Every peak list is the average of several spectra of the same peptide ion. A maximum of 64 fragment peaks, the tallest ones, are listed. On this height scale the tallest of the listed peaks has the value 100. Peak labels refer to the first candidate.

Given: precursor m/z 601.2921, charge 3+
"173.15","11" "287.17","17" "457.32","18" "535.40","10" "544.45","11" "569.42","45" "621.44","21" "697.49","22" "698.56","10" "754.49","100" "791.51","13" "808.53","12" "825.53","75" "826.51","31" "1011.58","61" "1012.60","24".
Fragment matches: {"535.40": "a5", "544.45": "b10-H2O^2", "569.42": "y5", "697.49": "y6", "698.56": "y6+i", "754.49": "y7", "791.51": "b7 or y14^2", "808.53": "y8-NH3", "825.53": "y8", "826.51": "y8+i", "1011.58": "y9", "1012.60": "y9+i"}
Putative peptide: YGNDLEVWAGQLSGHR
Certainty: fairly confident, 90%
PTMs: none
Share of listed intensity explained: 86%

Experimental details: The biological material was derived from Zea mays. The fragmentation method was HCD. MS2 resolution: low (0.5 m/z tolerance).